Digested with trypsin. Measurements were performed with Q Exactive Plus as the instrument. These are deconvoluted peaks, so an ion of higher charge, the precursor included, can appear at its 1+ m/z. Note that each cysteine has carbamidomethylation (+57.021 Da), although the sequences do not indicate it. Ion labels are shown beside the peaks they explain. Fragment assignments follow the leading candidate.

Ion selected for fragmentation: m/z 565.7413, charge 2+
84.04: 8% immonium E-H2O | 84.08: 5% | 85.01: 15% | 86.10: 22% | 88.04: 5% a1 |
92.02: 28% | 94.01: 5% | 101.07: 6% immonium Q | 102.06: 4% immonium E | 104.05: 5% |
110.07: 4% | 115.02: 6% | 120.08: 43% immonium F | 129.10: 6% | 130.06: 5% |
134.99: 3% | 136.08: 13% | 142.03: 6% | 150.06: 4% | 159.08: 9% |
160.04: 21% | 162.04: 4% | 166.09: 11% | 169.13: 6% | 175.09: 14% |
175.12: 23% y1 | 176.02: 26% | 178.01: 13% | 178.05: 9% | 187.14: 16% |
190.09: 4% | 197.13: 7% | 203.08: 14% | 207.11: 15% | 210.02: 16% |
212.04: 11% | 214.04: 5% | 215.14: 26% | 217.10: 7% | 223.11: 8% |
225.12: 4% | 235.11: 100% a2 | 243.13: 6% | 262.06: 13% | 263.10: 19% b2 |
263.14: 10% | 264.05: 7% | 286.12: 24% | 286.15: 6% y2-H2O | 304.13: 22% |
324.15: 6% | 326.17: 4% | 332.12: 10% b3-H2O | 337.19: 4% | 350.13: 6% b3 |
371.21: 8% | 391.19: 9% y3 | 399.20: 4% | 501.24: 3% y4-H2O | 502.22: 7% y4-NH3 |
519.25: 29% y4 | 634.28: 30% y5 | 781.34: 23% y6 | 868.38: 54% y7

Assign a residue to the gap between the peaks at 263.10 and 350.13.
A residue mass of 87.03, that of serine (S), matches the observed gap of 87.03.

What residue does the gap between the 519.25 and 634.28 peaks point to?
Delta = 115.03; match: aspartate (D) (residue mass 115.03).

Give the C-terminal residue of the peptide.
Residue: arginine (R).

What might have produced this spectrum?
DFSFDQSER 99%